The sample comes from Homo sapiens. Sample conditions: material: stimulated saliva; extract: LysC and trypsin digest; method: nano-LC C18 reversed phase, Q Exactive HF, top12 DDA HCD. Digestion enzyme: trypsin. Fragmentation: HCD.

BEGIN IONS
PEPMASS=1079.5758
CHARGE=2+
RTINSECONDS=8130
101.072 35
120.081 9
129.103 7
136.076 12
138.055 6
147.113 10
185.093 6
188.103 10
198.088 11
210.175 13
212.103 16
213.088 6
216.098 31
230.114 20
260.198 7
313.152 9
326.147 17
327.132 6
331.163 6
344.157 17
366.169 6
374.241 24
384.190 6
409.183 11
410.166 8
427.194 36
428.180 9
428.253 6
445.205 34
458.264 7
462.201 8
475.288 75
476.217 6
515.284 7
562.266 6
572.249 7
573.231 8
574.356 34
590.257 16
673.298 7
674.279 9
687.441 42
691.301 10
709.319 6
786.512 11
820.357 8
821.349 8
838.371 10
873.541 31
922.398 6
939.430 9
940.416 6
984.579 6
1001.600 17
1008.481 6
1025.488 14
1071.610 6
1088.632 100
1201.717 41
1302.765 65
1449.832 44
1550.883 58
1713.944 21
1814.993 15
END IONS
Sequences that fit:
1. NTQTYTFTISQSVLVTNLK, secure
Modifications: none
Elemental formula: C96H156N24O32
Matched intensity: 86%
Bond coverage: 17 of 18
Protein match: Alpha-2-macroglobulin-like protein 1 (A2ML1, A8K2U0)
Position in protein: 1411-1429
Organism: Homo sapiens
Observed mass: 2157.137 Da
Order not shown by the fragments: N1-T2
Annotated peaks: 147.113 y1; 260.198 y2; 374.241 y3; 475.288 y4; 574.356 y5; 687.441 y6; 786.512 y7; 873.541 y8; 1001.600 y9; 1088.632 y10; 1201.717 y11; 1302.765 y12; 1449.832 y13; 1550.883 y14; 1713.944 y15; 1814.993 y16; 216.098 b2; 344.157 b3; 445.205 b4; 709.319 b6; 129.103 y1-H2O; 458.264 y4-NH3; 984.579 y9-NH3; 1071.610 y10-NH3; 198.088 b2-H2O; 326.147 b3-H2O; 327.132 b3-NH3; 427.194 b4-H2O; 428.180 b4-NH3; 590.257 b5-H2O; 691.301 b6-H2O; 838.371 b7-H2O; 939.430 b8-H2O; 188.103 a2; 212.103 internal TQ-H2O; 230.114 internal TQ; 313.152 internal TQT-H2O; 331.163 internal TQT; 366.169 internal TYT; 428.253 internal QSVL; 101.072 imm Q; 120.081 imm F; 136.076 imm Y